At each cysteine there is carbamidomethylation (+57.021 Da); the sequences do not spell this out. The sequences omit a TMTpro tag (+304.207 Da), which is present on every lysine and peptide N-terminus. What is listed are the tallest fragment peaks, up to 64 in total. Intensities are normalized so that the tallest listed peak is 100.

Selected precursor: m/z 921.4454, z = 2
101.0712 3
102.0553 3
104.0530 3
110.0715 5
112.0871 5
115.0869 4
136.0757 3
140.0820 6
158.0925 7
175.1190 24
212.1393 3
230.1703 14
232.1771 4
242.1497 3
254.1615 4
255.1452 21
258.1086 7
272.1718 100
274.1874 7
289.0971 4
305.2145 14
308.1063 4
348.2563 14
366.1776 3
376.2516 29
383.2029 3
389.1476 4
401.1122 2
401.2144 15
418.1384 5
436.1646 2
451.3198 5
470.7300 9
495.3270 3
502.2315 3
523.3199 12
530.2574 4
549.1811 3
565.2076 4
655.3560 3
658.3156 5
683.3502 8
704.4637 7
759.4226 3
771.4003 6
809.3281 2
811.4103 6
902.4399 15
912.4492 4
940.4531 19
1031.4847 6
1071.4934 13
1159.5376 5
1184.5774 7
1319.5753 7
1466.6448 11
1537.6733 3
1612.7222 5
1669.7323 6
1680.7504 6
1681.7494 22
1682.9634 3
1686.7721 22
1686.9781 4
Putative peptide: AFCQEMLQEEPR, 0.99
Error: -0.5 ppm | Cleavages seen: 11 of 11 | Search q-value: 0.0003 | Source protein: Retinol dehydrogenase 14 (RDH14, Q9HBH5) | Position in protein: 124-135 | Taxon: Homo sapiens | Precursor neutral mass: 1840.876 Da | Order taken from the database: none
Explained peaks: 101.0712 imm(Q), 102.0553 imm(E), 104.0530 imm(M), 112.0871 imm(R-NH3), 158.0925 y1-NH3, 175.1190 y1, 242.1497 internal LQ, 254.1615 y2-H2O, 255.1452 y2-NH3, 258.1086 internal QE, 272.1718 y2, 289.0971 internal CQ, 305.2145 tag ion, 308.1063 internal FC, 348.2563 a1, 376.2516 b1, 383.2029 y3-H2O, 389.1476 internal QEM, 401.2144 y3, 418.1384 internal CQE, 436.1646 internal FCQ, 495.3270 a2, 502.2315 internal QEML, 523.3199 b2, 530.2574 y4, 549.1811 internal CQEM, 565.2076 internal FCQE, 655.3560 a3, 658.3156 y5, 683.3502 b3, 771.4003 y6, 811.4103 b4, 902.4399 y7, 912.4492 precursor-H2O²⁺, 940.4531 b5, 1031.4847 y8, 1071.4934 b6, 1159.5376 y9, 1184.5774 b7, 1319.5753 y10, 1466.6448 y11

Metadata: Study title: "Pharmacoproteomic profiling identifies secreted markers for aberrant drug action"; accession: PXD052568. Species of origin: Homo sapiens. Sample conditions: strain: HepaRG. enzyme=trypsin.